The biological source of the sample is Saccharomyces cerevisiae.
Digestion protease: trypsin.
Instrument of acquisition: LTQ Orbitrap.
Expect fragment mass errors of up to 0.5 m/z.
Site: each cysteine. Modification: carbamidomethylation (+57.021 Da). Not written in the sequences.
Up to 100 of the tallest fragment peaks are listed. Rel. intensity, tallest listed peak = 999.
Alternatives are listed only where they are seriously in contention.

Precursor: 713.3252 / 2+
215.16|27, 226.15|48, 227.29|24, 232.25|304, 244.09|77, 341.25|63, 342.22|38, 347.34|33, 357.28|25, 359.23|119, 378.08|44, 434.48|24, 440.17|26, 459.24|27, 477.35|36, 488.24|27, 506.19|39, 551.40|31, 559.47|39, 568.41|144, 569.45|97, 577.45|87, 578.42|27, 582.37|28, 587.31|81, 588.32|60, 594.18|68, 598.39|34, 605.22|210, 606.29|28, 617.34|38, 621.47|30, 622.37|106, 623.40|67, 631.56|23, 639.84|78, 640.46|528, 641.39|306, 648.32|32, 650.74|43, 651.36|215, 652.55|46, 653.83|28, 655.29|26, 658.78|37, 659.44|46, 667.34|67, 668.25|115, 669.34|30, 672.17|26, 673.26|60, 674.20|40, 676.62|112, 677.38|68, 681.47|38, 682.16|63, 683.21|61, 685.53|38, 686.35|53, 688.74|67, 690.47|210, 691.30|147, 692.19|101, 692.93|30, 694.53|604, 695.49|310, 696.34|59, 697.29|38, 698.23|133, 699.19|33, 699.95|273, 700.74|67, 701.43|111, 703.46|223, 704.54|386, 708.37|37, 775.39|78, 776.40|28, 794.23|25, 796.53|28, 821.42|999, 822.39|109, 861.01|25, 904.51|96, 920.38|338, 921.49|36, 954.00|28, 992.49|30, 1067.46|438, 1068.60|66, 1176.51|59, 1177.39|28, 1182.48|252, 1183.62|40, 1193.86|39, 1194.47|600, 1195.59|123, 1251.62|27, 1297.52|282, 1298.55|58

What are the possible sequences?
KDDFVIGGCSDGR
P(correct): 99%

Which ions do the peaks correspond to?
y2-17 at 215.16; b2-18 at 226.15; y2 at 232.25; b2 at 244.09; b3 at 359.23; b4-18 at 488.24; b4 at 506.19; b5-18 at 587.31; y5 at 594.18; b5 at 605.22; b5 isotope at 606.29; y12-18(2+) at 640.46; y6 at 651.36; y6 isotope at 652.55; p-18(2+) at 704.54; b7 at 775.39; b7 isotope at 776.40; y8 at 821.42; y8 isotope at 822.39; y9 at 920.38; y9 isotope at 921.49; b9 at 992.49; y10 at 1067.46; y10 isotope at 1068.60; b11-18 at 1176.51; y11 at 1182.48; y11 isotope at 1183.62; b11 at 1194.47; b11 isotope at 1195.59; b12 at 1251.62; y12 at 1297.52; y12 isotope at 1298.55

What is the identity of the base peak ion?
m/z 821.42 is assigned as y8, that is, the last 8 residues (IGGCSDGR), charge 1+.

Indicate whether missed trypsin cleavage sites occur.
1; cleavage was missed after K1.

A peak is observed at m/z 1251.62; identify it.
At m/z 1251.62: b12, corresponding to the first 12 residues (KDDFVIGGCSDG), charge 1+.